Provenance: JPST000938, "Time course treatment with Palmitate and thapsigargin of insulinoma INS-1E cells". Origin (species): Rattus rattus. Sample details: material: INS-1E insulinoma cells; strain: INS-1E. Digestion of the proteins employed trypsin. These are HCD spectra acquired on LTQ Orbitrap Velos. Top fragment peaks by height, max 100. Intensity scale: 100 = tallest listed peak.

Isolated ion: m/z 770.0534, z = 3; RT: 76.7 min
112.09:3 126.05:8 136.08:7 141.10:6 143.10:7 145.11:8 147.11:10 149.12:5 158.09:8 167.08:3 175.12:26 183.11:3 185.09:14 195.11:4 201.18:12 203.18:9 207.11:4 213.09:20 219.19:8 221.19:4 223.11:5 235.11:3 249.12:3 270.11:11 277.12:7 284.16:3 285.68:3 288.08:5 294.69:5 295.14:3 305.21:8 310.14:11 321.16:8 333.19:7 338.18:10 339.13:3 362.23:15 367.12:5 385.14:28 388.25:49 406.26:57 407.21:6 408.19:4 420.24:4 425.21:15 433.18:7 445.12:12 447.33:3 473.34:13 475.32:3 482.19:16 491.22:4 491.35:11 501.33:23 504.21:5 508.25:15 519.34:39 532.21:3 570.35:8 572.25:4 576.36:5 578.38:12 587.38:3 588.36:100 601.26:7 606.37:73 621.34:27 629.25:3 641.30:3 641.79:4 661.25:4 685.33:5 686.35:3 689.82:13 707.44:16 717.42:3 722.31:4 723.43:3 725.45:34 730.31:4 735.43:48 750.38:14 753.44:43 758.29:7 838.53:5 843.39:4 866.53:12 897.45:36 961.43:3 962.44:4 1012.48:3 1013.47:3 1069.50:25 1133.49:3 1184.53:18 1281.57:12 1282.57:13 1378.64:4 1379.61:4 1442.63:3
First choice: [+304.2054]-TISFIPPDGDFELM[+15.9949]SYR - near certain, 99%
Calculated mass: 2307.1400 Da; Bonds covered: 12 of 16; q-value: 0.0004; Observed mass: 2307.138 Da
Marked peaks: imm. R-NH3 at 112.09, imm. Y at 136.08, y1-NH3 at 158.09, y1 at 175.12, internal PD-CO at 185.09, internal PP at 195.11, internal SF-CO at 207.11, internal PD at 213.09, internal SF at 235.11, internal FE-CO at 249.12, internal PDG at 270.11, internal FE at 277.12, internal DGD at 288.08, intact tag at 305.21, internal PPD at 310.14, y2-NH3 at 321.16, y2 at 338.18, internal PDGD at 385.14, b1 at 406.26, y3-H2O at 407.21, y3-NH3 at 408.19, y3 at 425.21, internal PPDGD at 482.19, a2 at 491.35, b2-H2O at 501.33, y4-CH4SO at 508.25, b2 at 519.34, internal PDGDF at 532.21, y4 at 572.25, a3 at 578.38, b3-H2O at 588.36, b3 at 606.37, y5-CH4SO at 621.34, internal PPDGDF at 629.25, internal PDGDFE at 661.25, y5 at 685.33, a4 at 725.45, b4-H2O at 735.43, y6-CH4SO at 750.38, b4 at 753.44, a5 at 838.53, y14-NH3²⁺ at 843.39, b5 at 866.53, y7-CH4SO at 897.45, y7 at 961.43, y8-CH4SO at 1012.48, y9-CH4SO at 1069.50, y9 at 1133.49, y10-CH4SO at 1184.53, y11-CH4SO at 1281.57, y11-CH4SO isotope at 1282.57, y12-CH4SO at 1378.64, y12 at 1442.63